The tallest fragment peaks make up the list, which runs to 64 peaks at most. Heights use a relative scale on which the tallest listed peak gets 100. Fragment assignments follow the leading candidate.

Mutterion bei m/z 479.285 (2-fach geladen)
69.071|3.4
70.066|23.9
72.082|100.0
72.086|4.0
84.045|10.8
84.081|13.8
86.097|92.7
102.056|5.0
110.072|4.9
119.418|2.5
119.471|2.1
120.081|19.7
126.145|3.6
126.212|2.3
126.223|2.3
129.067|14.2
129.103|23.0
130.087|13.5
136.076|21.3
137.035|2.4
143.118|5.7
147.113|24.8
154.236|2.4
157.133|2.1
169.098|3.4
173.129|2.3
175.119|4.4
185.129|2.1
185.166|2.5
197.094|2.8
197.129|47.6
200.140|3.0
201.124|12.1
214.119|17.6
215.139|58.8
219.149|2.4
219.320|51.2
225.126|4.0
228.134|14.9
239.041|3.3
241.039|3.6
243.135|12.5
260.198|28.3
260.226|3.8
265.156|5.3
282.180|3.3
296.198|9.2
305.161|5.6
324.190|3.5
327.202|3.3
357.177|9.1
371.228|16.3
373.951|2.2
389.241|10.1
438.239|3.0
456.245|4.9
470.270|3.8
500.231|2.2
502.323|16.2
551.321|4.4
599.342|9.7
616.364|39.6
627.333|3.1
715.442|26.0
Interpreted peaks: 72.08: immonium V, 84.05: immonium E-H2O, 84.08: immonium K-NH3, 86.10: immonium L/I, 102.06: a1, 129.10: y1-H2O, 130.09: y1-NH3, 147.11: y1, 200.14: int(NL-CO), 214.12: int(VN), 215.14: a2, 225.13: b2-H2O, 228.13: int(NL), 243.14: b2, 260.20: y2, 324.19: b3-H2O, 327.20: int(IVN), 357.18: int(NLE), 371.23: y3-H2O, 389.24: y3, 438.24: b4-H2O, 456.25: b4, 502.32: y4, 551.32: b5-H2O, 599.34: y5-NH3, 616.36: y5, 715.44: y6
First choice: EIVNLELK
Reliability: very high
Share of listed intensity explained: 66%
Source protein: Calcyclin-binding protein (Dmel\CG3226, Q9W3Y3)
Neutral mass: 956.555 Da
Order not fixed by the main ion series: E1-I2

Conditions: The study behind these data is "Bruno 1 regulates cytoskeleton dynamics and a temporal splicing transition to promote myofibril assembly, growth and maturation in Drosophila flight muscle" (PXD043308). Species of origin: Drosophila melanogaster. Dissected flight muscle (30 flies per sample) processed with iST kit (trypsin); peptides separated on 25 cm C18 nanoLC column, 100 min gradient; Q Exactive HF, data-dependent top-10 acquisition, label-free. Experimental condition: material: flight muscle. Digest: trypsin. Instrument = Q Exactive HF; fragmentation = HCD.